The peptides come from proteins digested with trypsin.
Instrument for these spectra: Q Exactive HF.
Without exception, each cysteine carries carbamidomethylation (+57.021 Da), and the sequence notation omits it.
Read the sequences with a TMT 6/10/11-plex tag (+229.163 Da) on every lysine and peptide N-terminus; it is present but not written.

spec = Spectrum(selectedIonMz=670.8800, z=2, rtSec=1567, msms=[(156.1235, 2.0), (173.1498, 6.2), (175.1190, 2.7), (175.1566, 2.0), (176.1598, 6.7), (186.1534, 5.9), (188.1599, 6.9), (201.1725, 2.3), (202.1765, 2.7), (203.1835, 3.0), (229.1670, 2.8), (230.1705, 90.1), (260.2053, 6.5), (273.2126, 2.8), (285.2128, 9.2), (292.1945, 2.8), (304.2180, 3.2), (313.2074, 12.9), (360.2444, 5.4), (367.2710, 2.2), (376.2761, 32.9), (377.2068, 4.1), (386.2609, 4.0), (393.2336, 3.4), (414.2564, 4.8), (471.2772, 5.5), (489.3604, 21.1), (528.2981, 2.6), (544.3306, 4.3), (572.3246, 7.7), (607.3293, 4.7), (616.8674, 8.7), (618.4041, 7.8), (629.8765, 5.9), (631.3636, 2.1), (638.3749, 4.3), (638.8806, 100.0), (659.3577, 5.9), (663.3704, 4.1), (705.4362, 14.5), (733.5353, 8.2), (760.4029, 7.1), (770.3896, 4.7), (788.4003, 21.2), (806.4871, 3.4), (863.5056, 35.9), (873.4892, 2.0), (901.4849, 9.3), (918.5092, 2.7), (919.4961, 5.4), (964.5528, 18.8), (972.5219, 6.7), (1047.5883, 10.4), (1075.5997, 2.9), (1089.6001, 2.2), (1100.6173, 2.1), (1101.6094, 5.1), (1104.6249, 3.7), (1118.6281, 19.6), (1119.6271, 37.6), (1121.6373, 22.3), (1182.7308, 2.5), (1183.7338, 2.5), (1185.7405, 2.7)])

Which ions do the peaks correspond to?
- precursor-CH4SO^2+, 638.88
- cleaved tag, 230.17
- y6, 863.51
- y1, 376.28
- b6-CH4SO, 788.40
- y2, 489.36
- y7, 964.55
- y4, 705.44
- b7-CH4SO, 901.48
- y3, 618.40
- b4-CH4SO, 572.32
- b5-CH4SO, 659.36
- b3-CH4SO, 471.28
- b2-CH4SO, 414.26
- b1, 377.21
- y5, 806.49

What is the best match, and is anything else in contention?
M[Oxidation]TGTSELK
P(correct): 0.99

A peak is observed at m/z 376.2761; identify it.
The m/z 376.2761 peak is y1, meaning the last residue (K), charge 1+.

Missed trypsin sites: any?
Zero missed sites.

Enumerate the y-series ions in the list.
y1, y2, y3, y4, y5, y6 and y7.

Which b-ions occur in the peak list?
b1.